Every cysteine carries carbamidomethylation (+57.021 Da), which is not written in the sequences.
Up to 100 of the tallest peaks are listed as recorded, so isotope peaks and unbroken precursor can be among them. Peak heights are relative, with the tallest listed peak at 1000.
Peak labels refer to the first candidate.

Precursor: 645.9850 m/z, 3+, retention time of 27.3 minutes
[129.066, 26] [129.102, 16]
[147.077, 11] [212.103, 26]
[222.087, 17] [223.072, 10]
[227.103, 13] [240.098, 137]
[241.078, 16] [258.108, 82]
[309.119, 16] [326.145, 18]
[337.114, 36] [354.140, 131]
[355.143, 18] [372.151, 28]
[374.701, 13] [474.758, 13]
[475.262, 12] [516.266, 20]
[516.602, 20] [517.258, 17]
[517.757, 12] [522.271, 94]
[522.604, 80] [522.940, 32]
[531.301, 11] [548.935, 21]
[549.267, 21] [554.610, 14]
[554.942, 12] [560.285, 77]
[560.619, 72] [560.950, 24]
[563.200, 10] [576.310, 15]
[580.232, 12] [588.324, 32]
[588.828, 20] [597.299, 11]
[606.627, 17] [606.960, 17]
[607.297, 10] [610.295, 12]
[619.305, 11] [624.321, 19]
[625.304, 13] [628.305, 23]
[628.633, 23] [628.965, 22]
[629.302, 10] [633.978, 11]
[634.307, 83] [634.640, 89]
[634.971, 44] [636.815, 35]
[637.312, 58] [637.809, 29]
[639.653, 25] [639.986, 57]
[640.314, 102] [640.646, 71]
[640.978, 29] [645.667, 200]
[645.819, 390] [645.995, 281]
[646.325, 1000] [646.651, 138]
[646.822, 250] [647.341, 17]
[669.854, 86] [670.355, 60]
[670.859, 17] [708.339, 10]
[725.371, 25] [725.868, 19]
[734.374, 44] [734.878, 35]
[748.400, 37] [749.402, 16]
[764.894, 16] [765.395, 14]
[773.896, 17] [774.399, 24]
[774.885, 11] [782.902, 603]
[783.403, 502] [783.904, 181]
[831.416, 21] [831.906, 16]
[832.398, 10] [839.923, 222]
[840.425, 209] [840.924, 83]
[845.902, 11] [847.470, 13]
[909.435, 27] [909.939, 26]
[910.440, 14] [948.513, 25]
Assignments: 129.10 [y1-H2O]; 212.10 [int NP]; 227.10 [int PE]; 240.10 [b2-H2O]; 258.11 [b2]; 354.14 [b3-H2O]; 355.14 [b3-H2O isotope]; 372.15 [b3]; 374.70 [y7 2+]; 474.76 [y9 2+]; 475.26 [y9 2+ isotope]; 522.27 [y14 3+]; 522.60 [y14 3+ isotope]; 522.94 [y14 3+ 2nd isotope]; 531.30 [y10 2+]; 560.29 [y15 3+]; 560.62 [y15 3+ isotope]; 560.95 [y15 3+ 2nd isotope]; 576.31 [y5]; 580.23 [b5-H2O]; 588.32 [y11 2+]; 588.83 [y11 2+ isotope]; 639.99 [prec-H2O 3+]; 640.31 [prec-NH3 3+]; 640.65 [prec-NH3 3+ isotope]; 640.98 [prec-NH3 3+ 2nd isotope]; 669.85 [y12 2+]; 670.36 [y12 2+ isotope]; 670.86 [y12 2+ 2nd isotope]; 725.37 [y13-H2O 2+]; 725.87 [y13-H2O 2+ isotope]; 734.37 [y13 2+]; 734.88 [y13 2+ isotope]; 748.40 [y7]; 749.40 [y7 isotope]; 773.90 [y14-H2O 2+]; 774.40 [y14-H2O 2+ isotope]; 782.90 [y14 2+]; 783.40 [y14 2+ isotope]; 783.90 [y14 2+ 2nd isotope]; 831.42 [y15-NH3 2+]; 839.92 [y15 2+]; 840.43 [y15 2+ isotope]; 840.92 [y15 2+ 2nd isotope]; 847.47 [y8]; 948.51 [y9]
Top hit: EQNPEYNITVTATDRGK
How sure: 0.99
Not ruled out: nothing close
Elemental formula: C81H130N24O31
Calculated mass: 1934.9334 Da
Precursor mass error: -0.1 ppm
Measured neutral mass: 1934.933 Da
Stretches of unproven order: E1-Q2, T11-A12, T13-K17

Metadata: These are HCD spectra. No biological sample was used; the peptides were synthesised.